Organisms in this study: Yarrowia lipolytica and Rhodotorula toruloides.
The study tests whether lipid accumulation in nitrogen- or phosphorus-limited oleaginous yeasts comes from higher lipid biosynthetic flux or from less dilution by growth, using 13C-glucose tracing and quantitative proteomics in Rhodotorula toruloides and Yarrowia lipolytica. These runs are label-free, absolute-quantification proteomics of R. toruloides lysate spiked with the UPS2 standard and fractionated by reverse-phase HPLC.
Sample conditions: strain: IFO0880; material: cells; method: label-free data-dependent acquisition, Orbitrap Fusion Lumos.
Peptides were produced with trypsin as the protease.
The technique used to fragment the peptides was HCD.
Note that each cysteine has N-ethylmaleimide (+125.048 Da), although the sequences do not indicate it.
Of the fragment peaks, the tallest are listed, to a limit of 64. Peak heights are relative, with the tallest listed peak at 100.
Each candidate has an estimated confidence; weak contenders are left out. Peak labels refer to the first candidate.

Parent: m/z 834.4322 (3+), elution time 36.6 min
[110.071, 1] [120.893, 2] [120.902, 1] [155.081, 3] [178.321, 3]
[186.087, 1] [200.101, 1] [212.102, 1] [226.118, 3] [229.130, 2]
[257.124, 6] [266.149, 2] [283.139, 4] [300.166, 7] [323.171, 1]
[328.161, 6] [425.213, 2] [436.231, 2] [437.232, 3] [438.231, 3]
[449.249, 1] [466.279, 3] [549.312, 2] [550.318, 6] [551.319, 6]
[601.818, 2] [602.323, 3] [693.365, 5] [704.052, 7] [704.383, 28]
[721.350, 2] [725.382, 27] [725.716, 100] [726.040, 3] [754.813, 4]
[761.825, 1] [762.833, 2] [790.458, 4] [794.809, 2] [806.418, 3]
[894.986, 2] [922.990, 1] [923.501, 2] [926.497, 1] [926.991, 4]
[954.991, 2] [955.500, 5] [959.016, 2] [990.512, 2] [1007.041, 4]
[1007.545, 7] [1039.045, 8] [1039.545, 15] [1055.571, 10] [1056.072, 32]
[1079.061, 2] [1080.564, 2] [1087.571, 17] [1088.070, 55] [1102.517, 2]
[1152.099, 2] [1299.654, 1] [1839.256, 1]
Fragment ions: 200.101 b_3 | 229.130 a_4 | 257.124 b_4 | 300.166 a_5 | 328.161 b_5 | 425.213 b_6 | 449.249 y_4-17 | 466.279 y_4 | 601.818 y_12^2+ | 602.323 y_12^2+ isotope | 790.458 y_8 | 922.990 y_20-64^2+ | 926.497 y_19^2+ | 954.991 y_20^2+ | 990.512 y_21^2+ | 1007.041 y_22-64^2+ | 1007.545 y_22-64^2+ isotope | 1039.045 y_22^2+ | 1039.545 y_22^2+ isotope | 1055.571 y_23-64^2+ | 1079.061 y_23-17^2+ | 1087.571 y_23^2+ | 1299.654 b_16
Candidates, best first:
- GAAGAPPAGPGGRPGQPPAM[+15.9949]PAGVPPPR (high)
Mods: oxidation on M20 | Formula: C109H173N35O31S | Mass error: -0.4 ppm | Explained intensity: 24% | Bonds covered: 10 of 27 | Precursor neutral mass: 2500.275 Da